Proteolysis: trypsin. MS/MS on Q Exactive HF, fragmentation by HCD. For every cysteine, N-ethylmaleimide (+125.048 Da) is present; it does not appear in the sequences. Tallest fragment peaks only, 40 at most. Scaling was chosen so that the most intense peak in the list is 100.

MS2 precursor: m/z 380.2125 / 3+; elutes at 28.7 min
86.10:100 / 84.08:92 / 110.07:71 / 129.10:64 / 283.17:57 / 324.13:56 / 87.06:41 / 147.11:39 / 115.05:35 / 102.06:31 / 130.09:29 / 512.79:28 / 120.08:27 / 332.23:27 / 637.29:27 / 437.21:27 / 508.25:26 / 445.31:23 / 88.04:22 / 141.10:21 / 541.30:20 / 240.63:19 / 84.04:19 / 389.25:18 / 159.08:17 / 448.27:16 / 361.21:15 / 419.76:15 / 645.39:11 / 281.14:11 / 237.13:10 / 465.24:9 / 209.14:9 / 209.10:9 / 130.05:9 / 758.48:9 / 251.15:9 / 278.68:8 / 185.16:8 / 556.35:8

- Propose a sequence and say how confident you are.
  DAHLAELK(+114.04)K
Certainty: 0.99

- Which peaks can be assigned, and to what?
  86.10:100 L/I immonium / 84.08:92 K-NH3 immonium / 110.07:71 H immonium / 129.10:64 y1-H2O / 283.17:57 n/a / 324.13:56 b3 / 87.06:41 n/a / 147.11:39 y1 / 115.05:35 n/a / 102.06:31 E immonium / 130.09:29 y1-NH3 / 512.79:28 n/a / 120.08:27 n/a / 332.23:27 n/a / 637.29:27 b6 / 437.21:27 b4 / 508.25:26 b5 / 445.31:23 n/a / 88.04:22 a1 / 141.10:21 n/a / 541.30:20 n/a / 240.63:19 n/a / 84.04:19 E-H2O immonium / 389.25:18 y2 / 159.08:17 a2 / 448.27:16 n/a / 361.21:15 n/a / 419.76:15 n/a / 645.39:11 n/a / 281.14:11 n/a / 237.13:10 n/a / 465.24:9 n/a / 209.14:9 n/a / 209.10:9 n/a / 130.05:9 n/a / 758.48:9 n/a / 251.15:9 n/a / 278.68:8 n/a / 185.16:8 n/a / 556.35:8 n/a

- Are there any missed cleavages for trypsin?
  None.

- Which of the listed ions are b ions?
  b3, b4, b5 and b6.

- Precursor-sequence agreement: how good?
  With a calculated m/z of 380.2120, the error comes to +1.3 ppm.